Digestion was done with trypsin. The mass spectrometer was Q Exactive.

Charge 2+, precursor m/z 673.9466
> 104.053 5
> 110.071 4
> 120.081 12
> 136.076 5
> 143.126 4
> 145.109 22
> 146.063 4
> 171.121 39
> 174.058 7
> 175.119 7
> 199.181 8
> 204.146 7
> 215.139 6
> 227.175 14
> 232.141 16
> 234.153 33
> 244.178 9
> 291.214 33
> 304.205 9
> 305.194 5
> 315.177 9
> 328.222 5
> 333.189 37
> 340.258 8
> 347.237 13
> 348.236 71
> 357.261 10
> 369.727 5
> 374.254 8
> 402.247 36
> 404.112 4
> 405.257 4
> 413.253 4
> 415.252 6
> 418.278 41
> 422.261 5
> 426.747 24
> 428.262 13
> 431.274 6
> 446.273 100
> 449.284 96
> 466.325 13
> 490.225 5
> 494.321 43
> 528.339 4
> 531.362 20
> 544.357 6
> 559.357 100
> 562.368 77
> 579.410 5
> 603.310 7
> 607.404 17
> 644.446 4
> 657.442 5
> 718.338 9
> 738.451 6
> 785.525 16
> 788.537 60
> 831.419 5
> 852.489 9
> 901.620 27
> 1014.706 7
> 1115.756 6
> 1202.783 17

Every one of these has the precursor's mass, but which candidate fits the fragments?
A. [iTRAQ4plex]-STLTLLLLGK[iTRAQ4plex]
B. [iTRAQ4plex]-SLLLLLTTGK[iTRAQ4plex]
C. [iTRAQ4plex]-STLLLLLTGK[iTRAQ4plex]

C, sequence [iTRAQ4plex]-STLLLLLTGK[iTRAQ4plex].

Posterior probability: 99%
Fragment assignments: cleaved tag = 145.109 | int. LL-CO = 199.181 | a1 = 204.146 | int. TL = 215.139 | int. LL = 227.175 | b1 = 232.141 | y1 = 291.214 | a2 = 305.194 | b2-H2O = 315.177 | int. TLL = 328.222 | b2 = 333.189 | int. LLL = 340.258 | y2 = 348.236 | a3 = 418.278 | b3-H2O = 428.262 | y3-H2O = 431.274 | b3 = 446.273 | y3 = 449.284 | a4 = 531.362 | y4-H2O = 544.357 | b4 = 559.357 | y4 = 562.368 | y5-H2O = 657.442 | b6 = 785.525 | y6 = 788.537 | y7 = 901.620 | y8 = 1014.706 | y9 = 1115.756